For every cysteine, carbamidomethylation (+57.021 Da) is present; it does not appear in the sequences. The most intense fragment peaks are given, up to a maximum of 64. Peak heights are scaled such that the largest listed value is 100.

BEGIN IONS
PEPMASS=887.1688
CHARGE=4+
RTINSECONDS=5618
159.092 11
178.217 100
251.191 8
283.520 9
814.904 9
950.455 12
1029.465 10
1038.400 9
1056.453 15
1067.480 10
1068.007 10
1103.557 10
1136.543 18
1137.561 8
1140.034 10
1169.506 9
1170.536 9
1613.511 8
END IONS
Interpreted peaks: y8 at 950.455; y9 at 1136.543; b9 at 1056.453; b10 at 1169.506; b19^2 at 1067.480; b20-H2O^2 at 1140.034; imm. W at 159.092
Top candidate: ASFSHDFTYLVSGSEDKYVYIWSTYHDLSK
Est. probability: 0.60
Could also be: n/a

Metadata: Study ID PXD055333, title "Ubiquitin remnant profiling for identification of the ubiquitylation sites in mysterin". Taxon: Homo sapiens. Sample conditions: strain: HEK293T; material: cells; genotype: mysterin RING finger and RZ finger mutant (H4014N/H4509A) overexpression; extract: K-ε-GG ubiquitin remnant peptide enrichment. The sample was digested using trypsin. Spectra were acquired by HCD fragmentation; the instrument was Orbitrap Fusion Lumos.